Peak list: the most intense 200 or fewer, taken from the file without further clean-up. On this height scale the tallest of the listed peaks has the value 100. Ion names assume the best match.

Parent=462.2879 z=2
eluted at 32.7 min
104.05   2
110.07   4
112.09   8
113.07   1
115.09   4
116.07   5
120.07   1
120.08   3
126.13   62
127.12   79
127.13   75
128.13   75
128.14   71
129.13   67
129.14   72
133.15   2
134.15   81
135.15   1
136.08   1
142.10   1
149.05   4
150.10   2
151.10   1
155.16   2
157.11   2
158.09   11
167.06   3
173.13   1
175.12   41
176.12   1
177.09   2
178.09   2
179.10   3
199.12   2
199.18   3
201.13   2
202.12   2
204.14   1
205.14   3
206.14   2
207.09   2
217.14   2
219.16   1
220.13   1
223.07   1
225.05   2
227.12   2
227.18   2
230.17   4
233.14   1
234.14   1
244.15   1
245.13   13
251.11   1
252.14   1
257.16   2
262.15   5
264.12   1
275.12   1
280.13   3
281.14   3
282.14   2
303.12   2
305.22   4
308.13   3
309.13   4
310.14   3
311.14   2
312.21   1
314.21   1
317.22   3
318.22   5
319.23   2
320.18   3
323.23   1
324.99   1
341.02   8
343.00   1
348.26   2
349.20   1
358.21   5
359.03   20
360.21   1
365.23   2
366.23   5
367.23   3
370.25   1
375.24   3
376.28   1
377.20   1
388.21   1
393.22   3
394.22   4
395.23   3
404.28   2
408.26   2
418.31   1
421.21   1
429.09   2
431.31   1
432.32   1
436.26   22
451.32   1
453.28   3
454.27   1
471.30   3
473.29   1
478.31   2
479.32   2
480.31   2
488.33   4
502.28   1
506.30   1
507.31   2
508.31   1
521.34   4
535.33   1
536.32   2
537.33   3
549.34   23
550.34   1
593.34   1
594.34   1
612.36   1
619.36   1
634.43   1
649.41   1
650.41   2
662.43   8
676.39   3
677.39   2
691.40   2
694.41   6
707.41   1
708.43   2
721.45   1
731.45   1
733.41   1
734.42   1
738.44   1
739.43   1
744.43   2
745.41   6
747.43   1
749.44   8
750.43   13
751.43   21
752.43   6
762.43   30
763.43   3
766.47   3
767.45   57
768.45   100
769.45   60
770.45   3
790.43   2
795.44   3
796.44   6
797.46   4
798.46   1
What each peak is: y1 (175.12); b4 (549.34); y2-17 (245.13); y6-17 (750.43); y1-17 (158.09); R-17 immonium (112.09); b5 (662.43); y3-17 (358.21); b6-18^2 (366.23); y2 (262.15); H immonium (110.07); a4 (521.34); precursor-18^2 (453.28); y3 (375.24); y1-18 (157.11); y4-18^2 (257.16); b4 M+1 (550.34); y1 M+1 (176.12); y2-18 (244.15); b6-18 (731.45); a5 (634.43)
Possible peptides:
* RHVRISR - highly likely
Calculated monoisotopic mass: 922.5573 Da; Mass error: +4.3 ppm; Bonds covered: 3 of 6; From protein: Bone morphogenetic protein 2 (Bmp2, P21274); Precursor neutral mass: 922.561 Da; Order not fixed by the main ion series: R1-R4

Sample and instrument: Organism of origin: Mus musculus. The sample: material: medial prefrontal cortex. Proteins were cut into peptides with trypsin. Instrument of acquisition: Orbitrap Fusion Lumos.